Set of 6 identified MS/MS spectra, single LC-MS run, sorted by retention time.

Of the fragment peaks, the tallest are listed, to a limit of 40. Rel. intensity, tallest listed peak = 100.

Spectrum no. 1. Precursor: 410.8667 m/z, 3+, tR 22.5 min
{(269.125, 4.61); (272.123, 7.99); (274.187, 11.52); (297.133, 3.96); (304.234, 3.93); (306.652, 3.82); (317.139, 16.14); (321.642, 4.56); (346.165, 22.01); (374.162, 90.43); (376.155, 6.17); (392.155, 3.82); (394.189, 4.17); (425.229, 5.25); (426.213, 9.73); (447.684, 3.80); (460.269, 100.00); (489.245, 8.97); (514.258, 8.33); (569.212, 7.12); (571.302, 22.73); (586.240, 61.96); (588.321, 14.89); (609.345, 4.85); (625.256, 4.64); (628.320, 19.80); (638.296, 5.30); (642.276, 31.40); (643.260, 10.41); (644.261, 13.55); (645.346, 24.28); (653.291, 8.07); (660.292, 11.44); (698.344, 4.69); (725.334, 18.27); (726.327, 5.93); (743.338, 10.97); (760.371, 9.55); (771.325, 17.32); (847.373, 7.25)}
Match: RC[Carbamidomethyl]GPDGQWVR
Estimated confidence: high
Intensity explained: 68% | Bonds covered: 7 of 9 | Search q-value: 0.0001
Ion assignments: y2 274.187 | y3 460.269 | y4 588.321 | y5 645.346 | y6 760.371 | b2 317.139 | b3 374.162 | b5 586.240 | b6 643.260 | b7 771.325 | y4-17 571.302 | y5-17 628.320 | b5-17 569.212 | b6-18 625.256 | a3 346.165

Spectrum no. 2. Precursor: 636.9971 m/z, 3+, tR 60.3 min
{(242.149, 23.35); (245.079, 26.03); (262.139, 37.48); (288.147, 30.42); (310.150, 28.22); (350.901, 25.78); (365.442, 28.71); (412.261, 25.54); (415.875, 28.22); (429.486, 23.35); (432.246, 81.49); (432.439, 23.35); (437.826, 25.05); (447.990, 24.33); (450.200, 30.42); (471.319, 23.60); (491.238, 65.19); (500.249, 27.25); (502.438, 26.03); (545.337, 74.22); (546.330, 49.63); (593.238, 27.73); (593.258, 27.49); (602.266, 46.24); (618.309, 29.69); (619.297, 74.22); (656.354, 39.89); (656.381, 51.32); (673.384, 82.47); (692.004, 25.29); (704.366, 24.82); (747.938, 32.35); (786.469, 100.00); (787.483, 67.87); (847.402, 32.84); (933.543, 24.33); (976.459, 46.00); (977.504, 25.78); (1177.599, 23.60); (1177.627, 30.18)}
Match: HPAGQQLDEFLQLAVDK
Estimated confidence: high
Intensity explained: 54% | Bonds covered: 10 of 16 | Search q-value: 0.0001
Ion assignments: y2 262.139 | y4 432.246 | y5 545.337 | y6 673.384 | y7 786.469 | y8 933.543 | y10 1177.599 | b5 491.238 | b6 619.297 | b6^2+ 310.150 | b8 847.402 | b9 976.459 | y6-17 656.354 | b3-18 288.147 | b6-17 602.266 | int(QL) 242.149 | int(DE) 245.079

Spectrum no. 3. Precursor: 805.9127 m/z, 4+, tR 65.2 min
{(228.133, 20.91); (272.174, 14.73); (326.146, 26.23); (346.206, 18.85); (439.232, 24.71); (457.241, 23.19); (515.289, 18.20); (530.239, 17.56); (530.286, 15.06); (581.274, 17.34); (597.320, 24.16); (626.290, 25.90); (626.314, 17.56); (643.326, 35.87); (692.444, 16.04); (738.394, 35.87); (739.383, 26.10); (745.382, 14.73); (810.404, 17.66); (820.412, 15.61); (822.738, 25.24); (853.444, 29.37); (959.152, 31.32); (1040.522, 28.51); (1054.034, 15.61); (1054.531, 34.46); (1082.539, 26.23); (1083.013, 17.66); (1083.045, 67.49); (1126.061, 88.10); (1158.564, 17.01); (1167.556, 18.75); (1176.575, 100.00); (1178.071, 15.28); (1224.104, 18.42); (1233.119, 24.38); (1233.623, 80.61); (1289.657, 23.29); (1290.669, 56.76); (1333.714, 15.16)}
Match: INTQWLLTSGTTEANAWKSTLVGHDTFTK
Estimated confidence: fairly high
Intensity explained: 52% | Bonds covered: 9 of 28 | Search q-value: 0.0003
Ion assignments: y12 1333.714 | y19^2+ 1054.034 | y20^2+ 1082.539 | y21^2+ 1126.061 | y22^2+ 1176.575 | y23^2+ 1233.119 | y24^2+ 1289.657 | b2 228.133 | b4 457.241 | b5 643.326 | y22-18^2+ 1167.556 | y23-18^2+ 1224.104 | b4-18 439.232 | b5-17 626.290 | b6-18 738.394 | b6-17 739.383 | b9-17 1040.522 | int(NTQW) 530.239 | y19^2+ isotope 1054.531

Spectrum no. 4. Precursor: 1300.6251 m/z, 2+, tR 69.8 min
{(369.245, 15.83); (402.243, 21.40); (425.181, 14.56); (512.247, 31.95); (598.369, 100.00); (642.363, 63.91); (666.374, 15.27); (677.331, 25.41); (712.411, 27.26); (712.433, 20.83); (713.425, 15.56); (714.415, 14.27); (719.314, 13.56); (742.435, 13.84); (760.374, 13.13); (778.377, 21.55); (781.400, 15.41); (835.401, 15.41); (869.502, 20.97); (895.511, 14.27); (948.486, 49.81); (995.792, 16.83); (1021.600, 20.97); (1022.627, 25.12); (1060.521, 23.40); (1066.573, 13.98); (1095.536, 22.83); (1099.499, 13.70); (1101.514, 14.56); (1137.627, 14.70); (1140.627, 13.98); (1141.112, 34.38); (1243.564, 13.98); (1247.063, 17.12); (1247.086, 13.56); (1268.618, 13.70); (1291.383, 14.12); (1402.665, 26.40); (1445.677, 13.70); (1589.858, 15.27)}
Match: FFEGPVTGIFSGYVNSM[Oxidation]LQEYAK
Estimated confidence: fairly high
Intensity explained: 25% | Bonds covered: 8 of 22 | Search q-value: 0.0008
Ion assignments: y9 1099.499 | y19^2+ 1060.521 | b6 677.331 | b7 778.377 | b8 835.401 | b9 948.486 | b10 1095.536 | b13 1402.665 | b7-18 760.374 | p-64^2+ 1268.618
Looks chimeric with: FGNPLLVQDVESYDPVLNPVLNR (2+), giving y3 402.243 | y5 598.369 | b6 642.363 | y6 712.411

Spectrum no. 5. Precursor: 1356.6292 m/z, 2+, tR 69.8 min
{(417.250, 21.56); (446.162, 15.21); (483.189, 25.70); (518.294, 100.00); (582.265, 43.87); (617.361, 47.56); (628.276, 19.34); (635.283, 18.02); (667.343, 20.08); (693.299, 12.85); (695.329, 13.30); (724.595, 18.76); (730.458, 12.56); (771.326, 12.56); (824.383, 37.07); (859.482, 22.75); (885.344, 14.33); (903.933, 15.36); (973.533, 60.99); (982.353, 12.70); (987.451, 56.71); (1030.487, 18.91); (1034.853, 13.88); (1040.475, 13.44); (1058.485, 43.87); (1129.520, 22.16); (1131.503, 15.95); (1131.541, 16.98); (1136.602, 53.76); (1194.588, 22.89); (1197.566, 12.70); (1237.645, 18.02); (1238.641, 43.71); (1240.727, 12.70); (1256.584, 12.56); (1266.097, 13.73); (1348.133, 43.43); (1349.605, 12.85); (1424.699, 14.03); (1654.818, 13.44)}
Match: GDFYVIEYAAC[Carbamidomethyl]DATYNEIVTLER
Estimated confidence: high
Intensity explained: 66% | Bonds covered: 15 of 22 | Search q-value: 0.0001
Ion assignments: y3 417.250 | y4 518.294 | y5 617.361 | y6 730.458 | y7 859.482 | y8 973.533 | y9 1136.602 | y10 1237.645 | b4 483.189 | b5 582.265 | b6 695.329 | b7 824.383 | b8 987.451 | b9 1058.485 | b10 1129.520 | b9-18 1040.475 | a6 667.343 | a9 1030.487 | p-17^2+ 1348.133

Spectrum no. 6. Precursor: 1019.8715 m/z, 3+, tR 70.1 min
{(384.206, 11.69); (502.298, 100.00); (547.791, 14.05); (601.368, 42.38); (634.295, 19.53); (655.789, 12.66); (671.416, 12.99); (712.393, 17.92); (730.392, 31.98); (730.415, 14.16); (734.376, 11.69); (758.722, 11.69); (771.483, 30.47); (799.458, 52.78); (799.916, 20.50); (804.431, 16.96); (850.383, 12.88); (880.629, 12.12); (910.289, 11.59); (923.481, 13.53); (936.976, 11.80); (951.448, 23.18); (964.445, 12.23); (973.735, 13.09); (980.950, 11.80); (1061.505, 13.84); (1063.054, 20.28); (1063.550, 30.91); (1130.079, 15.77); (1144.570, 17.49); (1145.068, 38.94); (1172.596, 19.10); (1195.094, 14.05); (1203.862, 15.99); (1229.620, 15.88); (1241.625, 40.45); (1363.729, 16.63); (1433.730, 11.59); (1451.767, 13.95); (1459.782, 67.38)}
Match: KLDVTIEPSEEPLFPADELYGIVGANLK
Estimated confidence: fairly high
Intensity explained: 50% | Bonds covered: 8 of 27 | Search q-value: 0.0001
Ion assignments: y5 502.298 | y6 601.368 | y8 771.483 | y14 1459.782 | y14^2+ 730.392 | y21^2+ 1130.079 | b7 799.458 | b11 1241.625 | b13 1451.767 | b14^2+ 799.916 | b21^2+ 1172.596 | b10-18^2+ 547.791

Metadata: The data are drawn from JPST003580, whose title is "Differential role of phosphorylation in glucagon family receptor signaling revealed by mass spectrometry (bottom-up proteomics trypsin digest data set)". The analysed material came from Homo sapiens. Sample details: strain: FreeStyle 293-F; material: cells; treatment: glucagon (1-29); dose: 1 µM; time: 10 min. Proteins were proteolysed with trypsin.